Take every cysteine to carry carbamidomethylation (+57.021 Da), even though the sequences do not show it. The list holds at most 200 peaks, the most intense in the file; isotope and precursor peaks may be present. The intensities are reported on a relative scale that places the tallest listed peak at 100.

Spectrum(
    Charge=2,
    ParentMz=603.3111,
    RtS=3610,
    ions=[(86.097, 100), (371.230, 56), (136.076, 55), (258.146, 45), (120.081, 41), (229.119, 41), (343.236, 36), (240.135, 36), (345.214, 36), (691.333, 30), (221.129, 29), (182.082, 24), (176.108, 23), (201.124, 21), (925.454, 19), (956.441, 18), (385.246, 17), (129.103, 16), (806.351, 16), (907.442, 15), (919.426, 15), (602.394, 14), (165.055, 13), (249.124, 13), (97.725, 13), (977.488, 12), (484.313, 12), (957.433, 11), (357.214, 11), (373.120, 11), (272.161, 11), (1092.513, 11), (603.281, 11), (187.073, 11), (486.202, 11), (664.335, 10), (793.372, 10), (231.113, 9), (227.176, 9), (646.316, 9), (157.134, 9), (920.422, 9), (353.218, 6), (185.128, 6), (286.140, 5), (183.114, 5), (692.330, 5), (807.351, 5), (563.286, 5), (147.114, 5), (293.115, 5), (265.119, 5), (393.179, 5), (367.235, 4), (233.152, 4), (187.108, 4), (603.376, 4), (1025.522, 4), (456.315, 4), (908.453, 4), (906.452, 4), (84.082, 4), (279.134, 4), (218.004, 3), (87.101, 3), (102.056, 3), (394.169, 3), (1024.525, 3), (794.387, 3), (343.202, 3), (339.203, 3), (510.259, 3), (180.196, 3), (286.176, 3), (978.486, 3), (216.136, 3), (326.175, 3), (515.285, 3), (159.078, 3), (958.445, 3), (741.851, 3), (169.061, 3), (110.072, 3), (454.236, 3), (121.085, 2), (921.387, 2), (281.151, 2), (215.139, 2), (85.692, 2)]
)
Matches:
* IDASKPPDTVY [98%]
Modified residues: none; Precursor mass error: +8.4 ppm; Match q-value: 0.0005; Protein match: Adenylate kinase (NEMVEDRAFT_v1g140375, A7T0G9); Location: 208-218; Organism: Nematostella vectensis; Order not fixed by the main ion series: S4-K5, P6-T9
What each peak is: 86.10 (imm(L/I)); 136.08 (imm(Y)); 258.15 (b5++); 229.12 (b2+); 691.33 (y6+); 182.08 (y1+); 201.12 (a2+); 925.45 (b9+); 907.44 (b9-H2O+); 977.49 (y9+); 272.16 (a3+); 1092.51 (y10+); 1025.52 (b10+ M+1); 908.45 (b9-H2O+ M+1); 906.45 (y8+); 84.08 (imm(K-NH3)); 87.10 (imm(L/I) M+1); 1024.53 (b10+); 510.26 (internal PPDTV); 978.49 (y9+ M+1); 515.29 (b5+); 454.24 (b9-H2O++); 281.15 (y2+)

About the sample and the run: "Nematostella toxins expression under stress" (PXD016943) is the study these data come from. Sample: Nematostella vectensis. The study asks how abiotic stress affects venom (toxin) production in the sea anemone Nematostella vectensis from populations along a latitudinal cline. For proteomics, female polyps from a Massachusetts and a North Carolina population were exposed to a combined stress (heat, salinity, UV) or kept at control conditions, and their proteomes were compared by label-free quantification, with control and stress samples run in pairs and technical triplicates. Recorded for this sample: material: whole polyps (3 females pooled); strain: North Carolina population; treatment: control (20 °C, normal conditions). Cleaved with trypsin. Instrument = Q Exactive; fragmentation = HCD.